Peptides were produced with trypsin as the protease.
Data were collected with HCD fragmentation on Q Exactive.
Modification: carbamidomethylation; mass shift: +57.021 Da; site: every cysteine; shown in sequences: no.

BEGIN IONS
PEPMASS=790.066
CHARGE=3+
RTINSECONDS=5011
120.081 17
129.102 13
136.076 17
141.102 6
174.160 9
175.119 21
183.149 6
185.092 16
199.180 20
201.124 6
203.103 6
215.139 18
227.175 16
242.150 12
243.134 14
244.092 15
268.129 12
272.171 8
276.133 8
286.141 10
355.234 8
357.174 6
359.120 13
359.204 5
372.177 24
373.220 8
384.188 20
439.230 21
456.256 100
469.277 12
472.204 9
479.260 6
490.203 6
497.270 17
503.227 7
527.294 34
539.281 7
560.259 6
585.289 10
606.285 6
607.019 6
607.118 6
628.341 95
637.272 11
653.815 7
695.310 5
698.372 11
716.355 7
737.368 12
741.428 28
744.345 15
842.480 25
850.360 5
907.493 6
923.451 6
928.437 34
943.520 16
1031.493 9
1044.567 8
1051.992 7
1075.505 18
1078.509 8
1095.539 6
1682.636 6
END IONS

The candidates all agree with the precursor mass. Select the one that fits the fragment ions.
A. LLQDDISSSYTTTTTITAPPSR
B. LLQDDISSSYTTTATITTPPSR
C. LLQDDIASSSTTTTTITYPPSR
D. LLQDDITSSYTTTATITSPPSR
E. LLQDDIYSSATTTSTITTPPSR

(A)
Matches among the b and y ions: 13 for A, 9 for B, 7 for C, 7 for D and 7 for E.

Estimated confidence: firm, 99%
Marked peaks:
175.119: y1
359.204: y3
456.256: y4
527.294: y5
628.341: y6
741.428: y7
842.480: y8
943.520: y9
1044.567: y10
227.175: b2
355.234: b3
585.289: b5
698.372: b6
439.230: y4-NH3
199.180: a2
185.092: int(PS)
201.124: int(IS)
203.103: int(TT)
215.139: int(TI)
242.150: int(LQ)
244.092: int(QD)
357.174: int(LQD)
359.120: int(QDD)
472.204: int(LQDD)
136.076: Y immonium